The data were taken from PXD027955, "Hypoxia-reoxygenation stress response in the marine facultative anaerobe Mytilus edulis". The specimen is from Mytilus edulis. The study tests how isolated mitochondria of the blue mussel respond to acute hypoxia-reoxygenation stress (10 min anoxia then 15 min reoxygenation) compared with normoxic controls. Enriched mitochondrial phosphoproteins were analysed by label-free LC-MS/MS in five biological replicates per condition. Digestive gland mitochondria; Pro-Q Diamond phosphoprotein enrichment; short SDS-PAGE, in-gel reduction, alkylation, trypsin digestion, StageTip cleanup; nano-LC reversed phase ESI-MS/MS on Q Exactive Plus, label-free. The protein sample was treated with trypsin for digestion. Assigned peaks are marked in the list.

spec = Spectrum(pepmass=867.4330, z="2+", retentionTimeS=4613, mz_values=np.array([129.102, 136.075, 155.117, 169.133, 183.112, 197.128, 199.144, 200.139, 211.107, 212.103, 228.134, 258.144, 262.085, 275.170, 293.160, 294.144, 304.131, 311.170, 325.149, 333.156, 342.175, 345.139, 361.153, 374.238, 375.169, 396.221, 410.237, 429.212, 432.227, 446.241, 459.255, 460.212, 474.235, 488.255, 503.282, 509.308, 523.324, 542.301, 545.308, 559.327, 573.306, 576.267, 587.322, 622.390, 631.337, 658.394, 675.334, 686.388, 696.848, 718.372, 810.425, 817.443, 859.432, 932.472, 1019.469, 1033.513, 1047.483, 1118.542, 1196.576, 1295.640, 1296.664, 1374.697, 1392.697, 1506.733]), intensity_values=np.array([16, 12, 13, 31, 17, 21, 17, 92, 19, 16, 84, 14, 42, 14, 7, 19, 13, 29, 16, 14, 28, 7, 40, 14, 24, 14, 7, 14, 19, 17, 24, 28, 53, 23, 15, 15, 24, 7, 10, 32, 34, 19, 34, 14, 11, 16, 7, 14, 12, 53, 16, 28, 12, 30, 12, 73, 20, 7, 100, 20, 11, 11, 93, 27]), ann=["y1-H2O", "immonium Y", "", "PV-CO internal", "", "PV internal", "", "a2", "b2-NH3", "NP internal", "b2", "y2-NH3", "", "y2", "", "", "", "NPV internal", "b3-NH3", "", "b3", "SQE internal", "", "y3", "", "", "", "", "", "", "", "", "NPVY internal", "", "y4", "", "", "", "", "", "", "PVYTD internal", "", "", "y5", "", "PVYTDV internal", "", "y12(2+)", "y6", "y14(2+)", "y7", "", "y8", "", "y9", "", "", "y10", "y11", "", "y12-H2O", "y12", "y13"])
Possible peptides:
- NINPVYTDVSQEVQK, probability 0.90
Modifications: none; Elemental formula: C75H120N20O27; Monoisotopic mass: 1732.8632 Da; Precursor mass error: -6.8 ppm; Share of listed intensity explained: 62%; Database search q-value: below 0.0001; Protein's organism: Mytilus edulis